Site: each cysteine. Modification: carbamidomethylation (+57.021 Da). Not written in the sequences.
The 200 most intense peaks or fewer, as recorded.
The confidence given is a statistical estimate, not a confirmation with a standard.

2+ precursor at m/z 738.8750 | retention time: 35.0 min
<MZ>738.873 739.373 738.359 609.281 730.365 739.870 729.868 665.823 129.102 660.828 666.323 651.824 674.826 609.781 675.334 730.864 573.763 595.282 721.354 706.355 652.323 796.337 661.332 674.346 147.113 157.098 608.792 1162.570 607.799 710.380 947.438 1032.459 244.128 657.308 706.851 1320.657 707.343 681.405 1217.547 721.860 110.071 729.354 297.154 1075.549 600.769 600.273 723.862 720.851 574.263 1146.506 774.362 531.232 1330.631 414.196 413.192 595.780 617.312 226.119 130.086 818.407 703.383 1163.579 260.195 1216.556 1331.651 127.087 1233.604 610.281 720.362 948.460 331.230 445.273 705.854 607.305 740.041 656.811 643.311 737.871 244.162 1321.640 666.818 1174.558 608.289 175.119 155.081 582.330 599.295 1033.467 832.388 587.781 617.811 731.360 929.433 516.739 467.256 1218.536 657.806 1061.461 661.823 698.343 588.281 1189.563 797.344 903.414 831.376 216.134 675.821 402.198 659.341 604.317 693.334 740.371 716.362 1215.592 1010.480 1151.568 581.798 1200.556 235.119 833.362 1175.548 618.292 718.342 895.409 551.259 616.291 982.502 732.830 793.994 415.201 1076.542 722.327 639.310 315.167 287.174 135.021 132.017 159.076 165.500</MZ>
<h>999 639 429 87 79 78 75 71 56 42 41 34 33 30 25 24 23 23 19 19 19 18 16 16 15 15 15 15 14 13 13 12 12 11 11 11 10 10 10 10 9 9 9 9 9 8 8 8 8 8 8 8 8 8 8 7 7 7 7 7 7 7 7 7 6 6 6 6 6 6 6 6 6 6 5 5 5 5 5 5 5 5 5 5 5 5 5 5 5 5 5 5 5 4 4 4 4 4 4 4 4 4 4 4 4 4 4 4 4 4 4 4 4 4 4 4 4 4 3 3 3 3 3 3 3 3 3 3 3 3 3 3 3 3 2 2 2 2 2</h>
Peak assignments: 110.071 imm(H), 129.102 a_2+, 130.086 y_1-NH3+, 147.113 y_1+, 157.098 b_2+, 159.076 SA internal, 216.134 a_3+, 226.119 b_3-H2O+, 244.128 b_3+, 260.195 y_2+, 297.154 b_4-H2O+, 315.167 b_4+, 331.230 y_3+, 402.198 b_5+, 445.273 y_4+, 516.739 b_10++, 573.763 b_11++, 574.263 b_11++ isotope, 581.798 y_10++, 582.330 y_5+, 600.273 b_12-H2O++, 600.769 b_12-NH3++, 608.792 y_11-NH3++, 609.281 b_12++, 609.781 b_12++ isotope, 610.281 b_12++ 2nd isotope, 617.312 y_11++, 617.811 y_11++ isotope, 651.824 y_12-H2O++, 652.323 y_12-H2O++ isotope, 656.811 b_13-H2O++, 657.308 b_13-NH3++, 657.806 b_13-NH3++ isotope, 659.341 b_7+, 660.828 y_12++, 661.332 y_12++ isotope, 665.823 b_13++, 666.323 b_13++ isotope, 681.405 y_6+, 729.868 prec-H2O++, 730.365 prec-NH3++, 730.864 prec-NH3++ isotope, 731.360 prec-NH3++ 2nd isotope, 738.873 prec++, 739.373 prec++ isotope, 739.870 prec++ 2nd isotope, 740.371 prec++ 3rd isotope, 796.337 b_8+, 797.344 b_8+ isotope, 818.407 y_7+, 895.409 b_9+, 929.433 y_8-H2O+, 947.438 y_8+, 1032.459 b_10+, 1033.467 b_10+ isotope, 1075.549 y_9+, 1146.506 b_11+, 1162.570 y_10+, 1163.579 y_10+ isotope, 1215.592 y_11-H2O+, 1217.547 b_12+, 1233.604 y_11+, 1320.657 y_12+, 1330.631 b_13+
Best hit: GVSASKEDVHNAIK + a sodium ion in place of a proton (+21.982 Da) (site open)
Assignment confidence: probable, 90%
Next best: -

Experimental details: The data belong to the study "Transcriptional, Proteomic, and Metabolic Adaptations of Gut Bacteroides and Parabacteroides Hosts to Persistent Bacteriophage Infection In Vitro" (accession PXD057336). The proteins had been digested by trypsin. Spectra were recorded on Orbitrap Exploris 480 using HCD fragmentation.